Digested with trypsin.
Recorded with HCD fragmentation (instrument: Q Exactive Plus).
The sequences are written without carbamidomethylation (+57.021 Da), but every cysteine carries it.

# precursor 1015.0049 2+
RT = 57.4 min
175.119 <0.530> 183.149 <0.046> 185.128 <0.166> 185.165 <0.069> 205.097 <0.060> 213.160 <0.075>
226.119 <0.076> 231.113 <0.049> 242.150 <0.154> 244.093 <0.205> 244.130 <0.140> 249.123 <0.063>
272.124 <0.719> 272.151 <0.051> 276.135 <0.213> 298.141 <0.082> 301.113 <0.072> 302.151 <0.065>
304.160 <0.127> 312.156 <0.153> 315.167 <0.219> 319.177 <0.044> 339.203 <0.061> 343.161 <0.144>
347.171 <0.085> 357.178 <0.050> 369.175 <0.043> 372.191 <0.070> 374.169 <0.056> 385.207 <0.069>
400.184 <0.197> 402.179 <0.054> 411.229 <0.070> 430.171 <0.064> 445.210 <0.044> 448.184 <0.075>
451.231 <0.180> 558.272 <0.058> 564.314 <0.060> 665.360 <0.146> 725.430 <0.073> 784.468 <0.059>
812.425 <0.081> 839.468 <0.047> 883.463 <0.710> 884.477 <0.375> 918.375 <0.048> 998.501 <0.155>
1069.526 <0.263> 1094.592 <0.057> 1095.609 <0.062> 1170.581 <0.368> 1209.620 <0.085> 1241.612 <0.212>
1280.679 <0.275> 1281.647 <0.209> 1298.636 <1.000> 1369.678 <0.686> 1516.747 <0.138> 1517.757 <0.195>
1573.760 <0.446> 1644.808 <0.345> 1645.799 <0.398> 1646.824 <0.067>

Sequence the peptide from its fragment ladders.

For the precursor at m/z 1015.0049 in charge state 2+, the neutral mass is 2027.995 Da.

The y ions, taken from the C-terminus, build up from water plus a proton (19.018):
y1 175.119: +156.101 = R
y2 304.160: +129.041 = E
y3 451.231: +147.071 = F
y4 564.314: +113.083 = L/I
y5 665.360: +101.046 = T
y6 812.425: +147.065 = F
y7 883.463: +71.038 = A
y8 998.501: +115.038 = D
y9 1069.526: +71.025 = A
y10 1170.581: +101.055 = T
y11 1241.612: +71.031 = A
y12 1298.636: +57.024 = G
y13 1369.678: +71.042 = A
y14 1516.747: +147.069 = F
y15 1573.760: +57.013 = G
y16 1644.808: +71.048 = A
Last y ion to MH+: 384.19 = a gap that this step does not resolve

We read the b series from the N-terminus, starting from a proton (1.007):
b? 272.124: +271.117 = a mass that would fit D + R
b? 385.207: +113.083 = L/I

The steps fix [271.117 Da]LAGFAGATADAFTLFER, where a mass stands for residues that they leave open. Read L as L or I.

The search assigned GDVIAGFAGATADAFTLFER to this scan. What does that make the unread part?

Gap 271.117 -> GDV (271.117)
The peptide's calculated mass is 2027.995 Da.

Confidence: firm
Labelled peaks: y1 = 175.119, y2 = 304.160, y3 = 451.231, y4 = 564.314, y5 = 665.360, y6 = 812.425, y7 = 883.463, y8 = 998.501, y9 = 1069.526, y10 = 1170.581, y11 = 1241.612, y12 = 1298.636, y13 = 1369.678, y14 = 1516.747, y15 = 1573.760, y16 = 1644.808, b3 = 272.124, b4 = 385.207, a3 = 244.130, IA internal = 185.128, VI-CO internal = 185.165, GF internal = 205.097, VI internal = 213.160, FT-H2O internal = 231.113, IAG internal = 242.150, FT internal = 249.123, AGF internal = 276.135, AGFA internal = 347.171, y14 isotope = 1517.757, y16 isotope = 1645.799